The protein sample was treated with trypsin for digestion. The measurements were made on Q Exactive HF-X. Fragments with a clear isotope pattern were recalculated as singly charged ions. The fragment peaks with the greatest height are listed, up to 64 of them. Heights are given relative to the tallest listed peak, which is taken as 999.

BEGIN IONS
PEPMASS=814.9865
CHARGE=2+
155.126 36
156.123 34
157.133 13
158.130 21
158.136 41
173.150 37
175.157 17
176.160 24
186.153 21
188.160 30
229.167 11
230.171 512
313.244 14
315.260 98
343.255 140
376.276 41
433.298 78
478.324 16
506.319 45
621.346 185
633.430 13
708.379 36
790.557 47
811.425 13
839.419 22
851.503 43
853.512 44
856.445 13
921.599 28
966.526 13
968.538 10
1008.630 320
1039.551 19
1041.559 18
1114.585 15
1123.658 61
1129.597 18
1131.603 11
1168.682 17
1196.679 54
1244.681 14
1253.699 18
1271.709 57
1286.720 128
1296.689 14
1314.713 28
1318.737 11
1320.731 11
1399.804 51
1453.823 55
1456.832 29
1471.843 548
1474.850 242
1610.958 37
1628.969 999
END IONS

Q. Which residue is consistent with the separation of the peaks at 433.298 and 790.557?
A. The peaks are 357.259 apart, matching lysine (K) with a TMT 6/10/11-plex tag with residue mass 357.258.

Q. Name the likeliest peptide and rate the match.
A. (+229.16)-LYDSMK(+229.16)GK(+229.16) (firm, 99%)

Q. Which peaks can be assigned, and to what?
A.
376.276	y1 +K(+229.16)
433.298	y2 +G
790.557	y3 +K(+229.16)
921.599	y4 +M
1008.630	y5 +S
1123.658	y6 +D
1286.720	y7 +Y
343.255	b1 +(+229.16)-L
506.319	b2 +Y
621.346	b3 +D
708.379	b4 +S
839.419	b5 +M
1196.679	b6 +K(+229.16)
1253.699	b7 +G
315.260	a1
478.324	a2
811.425	a5
1168.682	a6
1628.969	parent
230.171	whole tag

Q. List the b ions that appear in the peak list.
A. b1, b2, b3, b4, b5, b6 and b7.

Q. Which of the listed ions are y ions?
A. y1, y2, y3, y4, y5, y6 and y7.